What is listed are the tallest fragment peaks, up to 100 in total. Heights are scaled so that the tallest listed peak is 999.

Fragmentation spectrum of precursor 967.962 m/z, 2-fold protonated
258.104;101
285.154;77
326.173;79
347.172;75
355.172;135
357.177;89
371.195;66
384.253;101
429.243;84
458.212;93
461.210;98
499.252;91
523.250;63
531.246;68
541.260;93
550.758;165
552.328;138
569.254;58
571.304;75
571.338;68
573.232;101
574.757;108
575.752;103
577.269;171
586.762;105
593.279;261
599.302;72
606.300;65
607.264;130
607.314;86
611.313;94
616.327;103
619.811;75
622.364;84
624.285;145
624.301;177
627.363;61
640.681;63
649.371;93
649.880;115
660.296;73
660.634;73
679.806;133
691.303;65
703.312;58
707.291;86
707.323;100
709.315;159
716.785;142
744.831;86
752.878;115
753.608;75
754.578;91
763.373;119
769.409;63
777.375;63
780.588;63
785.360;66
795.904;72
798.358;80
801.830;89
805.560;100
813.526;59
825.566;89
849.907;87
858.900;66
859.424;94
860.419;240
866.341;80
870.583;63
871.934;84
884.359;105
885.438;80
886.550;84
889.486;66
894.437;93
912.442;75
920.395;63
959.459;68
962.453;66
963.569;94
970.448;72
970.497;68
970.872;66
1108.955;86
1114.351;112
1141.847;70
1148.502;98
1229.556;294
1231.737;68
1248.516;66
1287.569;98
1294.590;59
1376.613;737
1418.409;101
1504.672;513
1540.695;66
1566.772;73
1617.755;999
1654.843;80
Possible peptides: unknown

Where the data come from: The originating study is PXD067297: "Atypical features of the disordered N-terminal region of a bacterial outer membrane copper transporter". Sample source (organism): Caulobacter vibrioides NA1000. Recorded for this sample: strain: NA1000; medium: PYE. The enzyme used for digestion was trypsin. The spectra were recorded on timsTOF Pro.